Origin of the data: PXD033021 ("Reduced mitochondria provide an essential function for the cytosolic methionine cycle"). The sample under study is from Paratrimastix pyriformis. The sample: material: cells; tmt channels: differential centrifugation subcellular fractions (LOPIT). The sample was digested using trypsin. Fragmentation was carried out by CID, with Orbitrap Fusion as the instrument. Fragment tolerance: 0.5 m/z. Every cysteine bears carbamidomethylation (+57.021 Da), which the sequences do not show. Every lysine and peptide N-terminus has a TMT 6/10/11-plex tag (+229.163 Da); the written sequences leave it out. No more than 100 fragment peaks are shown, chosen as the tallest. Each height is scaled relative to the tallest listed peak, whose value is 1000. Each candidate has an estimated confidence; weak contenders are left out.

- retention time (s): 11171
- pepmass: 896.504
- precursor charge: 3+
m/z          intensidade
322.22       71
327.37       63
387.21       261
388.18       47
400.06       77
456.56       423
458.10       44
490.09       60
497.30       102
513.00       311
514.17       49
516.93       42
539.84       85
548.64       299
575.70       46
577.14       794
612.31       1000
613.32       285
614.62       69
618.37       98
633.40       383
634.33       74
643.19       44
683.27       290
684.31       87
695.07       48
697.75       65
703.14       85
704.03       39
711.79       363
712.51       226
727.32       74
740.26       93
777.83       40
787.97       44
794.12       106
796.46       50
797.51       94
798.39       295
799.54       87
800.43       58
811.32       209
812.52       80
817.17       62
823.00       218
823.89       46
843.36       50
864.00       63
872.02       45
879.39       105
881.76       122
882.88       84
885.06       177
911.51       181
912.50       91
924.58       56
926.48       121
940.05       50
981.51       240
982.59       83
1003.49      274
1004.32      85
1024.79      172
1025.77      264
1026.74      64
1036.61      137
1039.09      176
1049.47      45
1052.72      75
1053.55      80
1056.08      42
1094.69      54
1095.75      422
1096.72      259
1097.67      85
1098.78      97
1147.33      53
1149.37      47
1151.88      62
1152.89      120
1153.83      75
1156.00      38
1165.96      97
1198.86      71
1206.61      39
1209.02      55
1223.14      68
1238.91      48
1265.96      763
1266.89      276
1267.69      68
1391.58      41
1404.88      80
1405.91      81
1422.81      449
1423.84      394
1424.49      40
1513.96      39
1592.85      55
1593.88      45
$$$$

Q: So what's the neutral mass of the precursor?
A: 2686.490 Da, calculated as (m/z − 1.00728) × 3.

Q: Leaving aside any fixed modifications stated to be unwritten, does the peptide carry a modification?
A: No, nothing to report.

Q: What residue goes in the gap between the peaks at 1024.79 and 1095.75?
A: Here the gap is 70.96, a match for alanine (A) with its residue mass of 71.04.

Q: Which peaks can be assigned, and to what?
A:
- 387.21: y3 +PDR
- 612.31: y5 +PQ
- 683.27: y6 +A
- 926.48: y8 +NE
- 1025.77: y9 +V
- 1422.81: y13
- 711.79: y13++
- 1592.85: y15 +GL
- 981.51: y19++
- 798.39: b6
- 911.51: b7 +L
- 456.56: b7++
- 1024.79: b8 +L
- 1095.75: b9 +A
- 1152.89: b10 +G
- 577.14: b10++
- 1265.96: b11 +L
- 633.40: b11++
- 881.76: b16++
- 1003.49: b18++ +NE
- 1039.09: b19++ +A
- 497.30: y4-H2O
- 823.00: b15-H2O++
- 513.00: b8++ or y9++
- 388.18: y3 isotope
- 613.32: y5 isotope
- 684.31: y6 isotope
- 799.54: b6 isotope
- 912.50: b7 isotope
- 1026.74: y9 isotope
- 1153.83: b10 isotope
- 1266.89: b11 isotope
- 1423.84: y13 isotope
- 1593.88: y15 isotope

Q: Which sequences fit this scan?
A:
1. IDVVAALLAGLPQTAVNEAPQPDR [0.99]